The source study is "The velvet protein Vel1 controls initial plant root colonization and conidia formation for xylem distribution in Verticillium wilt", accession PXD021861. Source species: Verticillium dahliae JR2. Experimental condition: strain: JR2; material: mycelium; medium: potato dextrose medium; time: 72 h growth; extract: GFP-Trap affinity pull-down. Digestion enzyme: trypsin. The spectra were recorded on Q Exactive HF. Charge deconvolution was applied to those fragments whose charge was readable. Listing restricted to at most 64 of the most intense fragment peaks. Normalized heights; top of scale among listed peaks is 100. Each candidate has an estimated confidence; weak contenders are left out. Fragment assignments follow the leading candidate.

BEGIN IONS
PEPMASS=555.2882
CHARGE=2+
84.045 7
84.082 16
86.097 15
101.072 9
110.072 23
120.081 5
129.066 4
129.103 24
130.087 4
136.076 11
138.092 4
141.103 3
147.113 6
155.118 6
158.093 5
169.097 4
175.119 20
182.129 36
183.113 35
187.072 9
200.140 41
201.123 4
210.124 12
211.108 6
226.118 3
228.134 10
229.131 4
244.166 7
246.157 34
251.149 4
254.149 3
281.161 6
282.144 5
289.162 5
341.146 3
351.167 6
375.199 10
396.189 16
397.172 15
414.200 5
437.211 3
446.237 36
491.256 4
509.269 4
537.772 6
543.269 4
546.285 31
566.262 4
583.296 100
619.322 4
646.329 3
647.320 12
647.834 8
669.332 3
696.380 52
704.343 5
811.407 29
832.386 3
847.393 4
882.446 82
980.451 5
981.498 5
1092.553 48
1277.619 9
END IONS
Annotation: 84.05: E-H2O immonium | 86.10: L/I immonium | 101.07: a1 | 110.07: H immonium | 158.09: y1-NH3 | 175.12: y1 | 187.07: AD internal | 200.14: a2 | 210.12: b2-H2O | 211.11: b2-NH3 | 228.13: b2 | 229.13: y2-NH3 | 246.16: y2 | 251.15: IH internal | 281.16: b3-H2O | 282.14: b3-NH3 | 375.20: y3 | 396.19: b4-H2O | 397.17: b4-NH3 | 414.20: b4 | 446.24: y4 | 491.26: y9^2 | 509.27: b5-H2O | 546.29: p-H2O^2 | 583.30: y5 | 646.33: b6-H2O | 647.32: b6-NH3 | 696.38: y6 | 811.41: y7 | 847.39: b8-NH3 | 882.45: y8
Possible sequences: {"QVADIHAEAR": 0.99}
Modifications: none
Molecular formula: C46H76N16O16
Calculated monoisotopic mass: 1108.5625 Da
Explained intensity: 68%
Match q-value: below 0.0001
Residues whose order the peaks leave open: none